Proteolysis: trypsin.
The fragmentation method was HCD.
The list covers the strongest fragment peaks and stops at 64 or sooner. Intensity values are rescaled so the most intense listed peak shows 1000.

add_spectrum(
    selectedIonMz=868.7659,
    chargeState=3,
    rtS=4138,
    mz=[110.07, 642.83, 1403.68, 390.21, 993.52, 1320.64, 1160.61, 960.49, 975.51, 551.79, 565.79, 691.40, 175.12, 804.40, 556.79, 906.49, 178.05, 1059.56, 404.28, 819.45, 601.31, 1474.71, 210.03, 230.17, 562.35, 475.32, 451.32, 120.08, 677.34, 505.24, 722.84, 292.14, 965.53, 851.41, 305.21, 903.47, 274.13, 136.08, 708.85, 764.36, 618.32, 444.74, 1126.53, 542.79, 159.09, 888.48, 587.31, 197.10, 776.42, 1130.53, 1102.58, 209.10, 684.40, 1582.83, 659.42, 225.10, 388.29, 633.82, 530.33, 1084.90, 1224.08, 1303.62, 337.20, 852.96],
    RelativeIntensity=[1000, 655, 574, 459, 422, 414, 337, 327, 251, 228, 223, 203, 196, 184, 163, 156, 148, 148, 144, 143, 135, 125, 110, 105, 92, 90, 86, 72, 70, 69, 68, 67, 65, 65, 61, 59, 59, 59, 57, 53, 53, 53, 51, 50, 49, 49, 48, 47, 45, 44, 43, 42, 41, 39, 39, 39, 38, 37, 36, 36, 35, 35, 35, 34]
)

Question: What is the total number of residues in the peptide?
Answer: The peptide is 22 residues long.

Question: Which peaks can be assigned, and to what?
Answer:
| m/z | ion |
|---|---|
| 175.12 | y1 |
| 390.21 | y4 |
| 505.24 | y5 |
| 618.32 | y6 |
| 804.40 | y7 |
| 903.47 | y8 |
| 960.49 | y9 |
| 1059.56 | y10 |
| 1160.61 | y11 |
| 1320.64 | y12 |
| 1403.68 | y13 |
| 1474.71 | y14 |
| 404.28 | b1 |
| 475.32 | b2 |
| 562.35 | b3 |
| 691.40 | b4 |
| 819.45 | b5 |
| 906.49 | b6 |
| 993.52 | b7 |
| 565.79 | b8 2+ |
| 601.31 | b9 2+ |
| 642.83 | b10 2+ |
| 722.84 | b11 2+ |
| 851.41 | b14 2+ |
| 1303.62 | y12-NH3 |
| 888.48 | b6-H2O |
| 975.51 | b7-H2O |
| 556.79 | b8-H2O 2+ |
| 633.82 | b10-H2O 2+ |
| 764.36 | b12-H2O 2+ |
| 965.53 | a7 |
| 197.10 | internal SH-CO |
| 209.10 | internal HA |
| 225.10 | internal SH |
| 274.13 | internal HAT(-h2o)-H2O |
| 292.14 | internal HAT(-h2o) |
| 110.07 | Imm-H |
| 159.09 | Imm-W |
| 305.21 | tag ion |

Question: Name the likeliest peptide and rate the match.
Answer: (tmtpro)-VASEQSSHAT(-h2o)C(cam)TVGVWIDAGSR, 90%

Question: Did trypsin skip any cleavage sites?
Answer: No missed sites.

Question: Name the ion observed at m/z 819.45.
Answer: The ion at m/z 819.45 is b5, corresponding to the first 5 residues (VASEQ), charge 1+.